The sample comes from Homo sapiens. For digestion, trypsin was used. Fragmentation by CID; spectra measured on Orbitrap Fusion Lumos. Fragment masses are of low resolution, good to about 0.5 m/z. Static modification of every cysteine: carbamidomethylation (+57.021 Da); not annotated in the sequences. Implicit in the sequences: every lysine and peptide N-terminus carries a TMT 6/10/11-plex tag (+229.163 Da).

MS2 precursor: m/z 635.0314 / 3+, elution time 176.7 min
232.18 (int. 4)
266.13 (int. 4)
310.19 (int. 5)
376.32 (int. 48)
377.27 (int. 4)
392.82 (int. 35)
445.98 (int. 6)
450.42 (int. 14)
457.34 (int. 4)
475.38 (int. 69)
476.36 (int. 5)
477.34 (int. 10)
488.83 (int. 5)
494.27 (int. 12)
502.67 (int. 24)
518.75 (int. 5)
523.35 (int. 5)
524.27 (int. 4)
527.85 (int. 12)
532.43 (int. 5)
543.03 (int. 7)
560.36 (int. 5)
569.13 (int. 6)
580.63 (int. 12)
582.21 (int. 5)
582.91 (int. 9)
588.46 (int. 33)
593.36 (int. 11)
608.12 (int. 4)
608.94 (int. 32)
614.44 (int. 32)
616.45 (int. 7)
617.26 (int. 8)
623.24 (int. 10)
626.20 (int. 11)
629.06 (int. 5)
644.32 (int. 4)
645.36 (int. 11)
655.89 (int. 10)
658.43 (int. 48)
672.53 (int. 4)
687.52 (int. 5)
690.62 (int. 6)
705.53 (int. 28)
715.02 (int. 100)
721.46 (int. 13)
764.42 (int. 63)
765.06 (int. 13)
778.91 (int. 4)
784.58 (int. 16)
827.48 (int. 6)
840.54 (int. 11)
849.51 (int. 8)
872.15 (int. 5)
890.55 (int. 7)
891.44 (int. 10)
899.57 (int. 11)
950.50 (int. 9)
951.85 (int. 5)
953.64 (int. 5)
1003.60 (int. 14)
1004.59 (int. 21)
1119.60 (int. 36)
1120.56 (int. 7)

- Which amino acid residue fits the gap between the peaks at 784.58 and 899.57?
  The distance between the peaks is 114.99, which fits the residue mass of aspartate (D), 115.03.

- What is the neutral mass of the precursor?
  M = (m/z − 1.00728) × 3 = 1902.072 Da.

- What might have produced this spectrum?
  LLCCDIDPVLVK (secure)

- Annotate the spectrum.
  b10++ (715.02) | y2 (475.38) | b11++ (764.42) | y1 (376.32) | b9++ (658.43) | b7 (1119.60) | y5++ (392.82) | y3 (588.46) | b8++ (608.94) | b6++ (502.67) | b6 (1004.59) | y5 (784.58) | y6++ (450.42) | y6 (899.57) | b5 (891.44) | b7 iso1 (1120.56) | b3 (616.45) | y2 iso1 (476.36) | b7++ (560.36) | y4 (687.52) | y2-H2O (457.34) | y9++ (644.32) | y1 iso1 (377.27)

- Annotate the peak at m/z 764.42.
  Peak at m/z 764.42, assigned b11++: the first 11 residues (LLCCDIDPVLV), charge 2+.

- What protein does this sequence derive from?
  RNA 5'-monophosphate methyltransferase (BCDIN3D, Q7Z5W3), residues 106 to 117.

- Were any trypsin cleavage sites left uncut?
  None.

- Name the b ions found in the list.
  b3, b5, b6, b7, b8, b9, b10 and b11.